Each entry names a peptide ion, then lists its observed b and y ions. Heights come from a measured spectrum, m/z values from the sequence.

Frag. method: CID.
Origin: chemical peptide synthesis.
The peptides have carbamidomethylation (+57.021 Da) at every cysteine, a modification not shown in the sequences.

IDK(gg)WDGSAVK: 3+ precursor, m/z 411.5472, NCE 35
147.11 6 [y1]
159.11 5 [y3++]
202.63 1 [y4++]
229.12 18 [b2]
231.14 3 [y5++]
236.13 3 [b3++]
246.18 3 [y2]
288.65 6 [y6++]
317.22 14 [y3]
329.17 51 [b4++]
381.69 9 [y7++]
386.68 100 [b5++]
404.25 9 [y4]
458.71 3 [b7++]
461.27 47 [y5]
471.26 7 [b3]
494.23 13 [b8++]
502.76 47 [y8++]
543.76 11 [b9++]
560.28 59 [y9++]
576.30 34 [y6]
657.34 6 [b4]
762.38 2 [y7]
772.36 2 [b5]

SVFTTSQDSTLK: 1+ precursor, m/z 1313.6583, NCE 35
435.22 3 [b4]
448.28 56 [y4]
536.27 6 [b5]
563.30 47 [y5]
623.30 4 [b6]
691.36 24 [y6]
751.36 12 [b7]
778.39 66 [y7]
866.39 48 [b8]
879.44 53 [y8]
953.42 8 [b9]
980.49 60 [y9]
1054.47 9 [b10]
1127.56 100 [y10]
1167.55 12 [b11]
1226.63 5 [y11]

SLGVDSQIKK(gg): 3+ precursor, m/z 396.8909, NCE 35
201.12 13 [b2]
261.16 1 [y1]
357.21 2 [b4]
359.22 3 [y5++]
389.25 2 [y2]
416.73 7 [y6++]
466.26 4 [y7++]
494.77 100 [y8++]
502.33 2 [y3]
832.45 1 [y6]

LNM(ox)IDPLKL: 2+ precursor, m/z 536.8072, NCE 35
228.13 6 [b2]
260.20 10 [y2]
373.28 2 [y3]
375.17 8 [b3]
423.24 11 [y7++]
470.33 100 [y4]
471.26 57 [b8++]
480.27 14 [y8++]
488.25 15 [b4]
585.36 16 [y5]
603.28 29 [b5]
698.44 15 [y6]
700.33 2 [b6]
813.42 51 [b7]
845.48 17 [y7]
941.51 16 [b8]
959.52 5 [y8]

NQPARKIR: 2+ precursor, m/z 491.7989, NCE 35
175.12 93 [y1]
243.11 40 [b2]
284.15 13 [b5++]
288.20 20 [y2]
322.22 7 [y5++]
340.16 13 [b3]
370.75 100 [y6++]
404.74 13 [b7++]
411.20 13 [b4]
416.30 47 [y3]
434.78 47 [y7++]
567.30 20 [b5]
572.40 13 [y4]
695.39 20 [b6]
740.49 53 [y6]
808.48 100 [b7]

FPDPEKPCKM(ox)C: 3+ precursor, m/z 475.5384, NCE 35
179.05 1 [y1]
227.59 3 [y3++]
245.13 10 [b2]
326.08 1 [y2]
356.13 9 [y5++]
357.68 1 [b6++]
360.16 19 [b3]
406.20 1 [b7++]
420.18 6 [y6++]
454.18 69 [y3]
457.21 10 [b4]
484.70 1 [y7++]
533.23 100 [y8++]
590.74 67 [y9++]
623.78 3 [b10++]
639.27 69 [y10++]
711.26 4 [y5]
714.35 3 [b6]
839.36 1 [y6]

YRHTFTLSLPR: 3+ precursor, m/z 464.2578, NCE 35
175.12 3 [y1]
229.12 2 [b3++]
236.65 1 [y4++]
272.17 16 [y2]
279.64 10 [b4++]
293.19 7 [y5++]
320.17 4 [b2]
343.71 2 [y6++]
353.18 41 [b5++]
385.26 25 [y3]
403.70 58 [b6++]
417.25 5 [y7++]
457.23 7 [b3]
472.29 100 [y4]
503.76 18 [b8++]
536.30 4 [y9++]
558.28 13 [b4]
560.30 6 [b9++]
585.37 52 [y5]
608.83 3 [b10++]
614.35 2 [y10++]
686.42 60 [y6]
705.35 15 [b5]
806.39 8 [b6]
833.49 3 [y7]

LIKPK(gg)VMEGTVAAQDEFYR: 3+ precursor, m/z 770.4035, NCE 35
226.67 1 [b4++]
227.18 3 [b2]
243.13 2 [y3++]
338.18 9 [y2]
347.73 3 [b5++]
355.27 6 [b3]
365.16 1 [y5++]
429.19 4 [y6++]
462.79 6 [b7++]
464.71 3 [y7++]
485.25 15 [y3]
500.23 6 [y8++]
527.31 4 [b8++]
549.76 11 [y9++]
555.82 4 [b9++]
600.29 5 [y10++]
606.34 15 [b10++]
614.29 15 [y4]
628.80 9 [y11++]
655.88 54 [b11++]
691.40 100 [b12++]
693.32 9 [y12++]
694.46 8 [b5]
726.92 77 [b13++]
729.32 45 [y5]
758.84 29 [y13++]
790.95 36 [b14++]
793.53 6 [b6]
808.37 2 [y14++]
848.46 20 [b15++]
857.38 49 [y6]
912.98 37 [b16++]
924.57 13 [b7]
928.42 76 [y7]
929.44 24 [y15++]
977.97 17 [y16++]
986.51 31 [b17++]
999.45 87 [y8]
1042.02 20 [y17++]
1053.61 5 [b8]
1068.05 31 [b18++]
1098.52 16 [y9]
1110.63 6 [b9]
1199.57 2 [y10]
1211.68 4 [b10]
1256.59 5 [y11]
1310.75 4 [b11]
1452.82 1 [b13]

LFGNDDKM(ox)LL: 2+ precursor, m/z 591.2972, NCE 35
245.19 12 [y2]
261.16 23 [b2]
318.18 5 [b3]
392.22 3 [y3]
432.22 6 [b4]
461.22 6 [y8++]
469.21 25 [b8++]
520.32 8 [y4]
525.75 100 [b9++]
534.76 27 [y9++]
547.25 14 [b5]
635.34 12 [y5]
662.28 9 [b6]
750.37 9 [y6]
790.37 23 [b7]
864.41 8 [y7]
921.43 81 [y8]
937.41 45 [b8]
1050.49 19 [b9]
1068.50 5 [y9]

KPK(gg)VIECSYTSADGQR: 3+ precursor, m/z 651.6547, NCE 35
226.15 3 [b2]
284.18 1 [b4++]
303.18 2 [y2]
340.73 2 [b5++]
360.20 21 [y3]
367.68 7 [y7++]
405.25 3 [b6++]
449.21 7 [y8++]
468.29 2 [b3]
475.23 36 [y4]
485.26 14 [b7++]
492.72 4 [y9++]
528.78 32 [b8++]
546.26 40 [y5]
567.36 10 [b4]
572.74 10 [y10++]
610.31 69 [b9++]
633.30 100 [y6]
637.26 6 [y11++]
660.83 25 [b10++]
680.45 16 [b5]
693.80 3 [y12++]
704.35 23 [b11++]
734.34 90 [y7]
739.87 28 [b12++]
743.34 2 [y13++]
797.38 11 [b13++]
809.49 13 [b6]
825.89 6 [b14++]
864.40 4 [y14++]
889.92 14 [b15++]
897.41 16 [y8]
912.93 6 [y15++]
969.52 7 [b7]
984.44 16 [y9]
1056.55 7 [b8]
1144.47 2 [y10]
1219.61 3 [b9]

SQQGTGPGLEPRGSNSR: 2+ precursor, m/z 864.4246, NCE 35
262.15 1 [y2]
344.16 1 [b3]
463.23 4 [y4]
502.23 3 [b5]
520.25 14 [y5]
536.78 2 [y10++]
559.25 2 [b6]
585.30 9 [y11++]
604.80 1 [b12++]
613.82 8 [y12++]
664.34 5 [y13++]
692.85 9 [y14++]
713.32 13 [b8]
756.88 45 [y15++]
773.40 100 [y7]
820.91 6 [y16++]
826.41 3 [b9]
902.44 7 [y8]
955.45 12 [b10]
1169.60 2 [y11]
1208.60 11 [b12]
1226.62 2 [y12]
1265.62 1 [b13]
1466.70 2 [b15]
1553.73 6 [b16]

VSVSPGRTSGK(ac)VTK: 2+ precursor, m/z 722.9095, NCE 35
248.16 23 [y2]
286.18 1 [b3]
347.23 11 [y3]
373.21 9 [b4]
470.26 1 [b5]
517.33 5 [y4]
527.28 6 [b6]
536.81 53 [y10++]
549.80 14 [b11++]
574.36 9 [y5]
580.33 62 [y11++]
599.33 4 [b12++]
629.86 44 [y12++]
649.86 8 [b13++]
661.39 6 [y6]
673.38 42 [y13++]
683.38 8 [b7]
762.44 10 [y7]
784.43 6 [b8]
871.46 9 [b9]
918.54 3 [y8]
928.48 5 [b10]
975.56 7 [y9]
1072.61 69 [y10]
1098.59 46 [b11]
1159.64 29 [y11]
1197.66 100 [b12]
1258.71 2 [y12]
1298.71 30 [b13]
1345.74 1 [y13]

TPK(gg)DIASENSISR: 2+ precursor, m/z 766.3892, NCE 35
262.15 7 [y2]
375.24 4 [y3]
414.22 2 [b7++]
441.25 28 [b3]
462.27 10 [y4]
556.27 19 [b4]
576.31 25 [y5]
667.34 84 [y11++]
669.36 36 [b5]
705.35 20 [y6]
715.87 95 [y12++]
740.39 36 [b6]
792.38 74 [y7]
827.43 8 [b7]
863.42 100 [y8]
956.47 9 [b8]
976.51 51 [y9]
1070.51 4 [b9]
1091.53 69 [y10]
1157.54 3 [b10]
1270.63 7 [b11]
1333.67 14 [y11]
1357.66 3 [b12]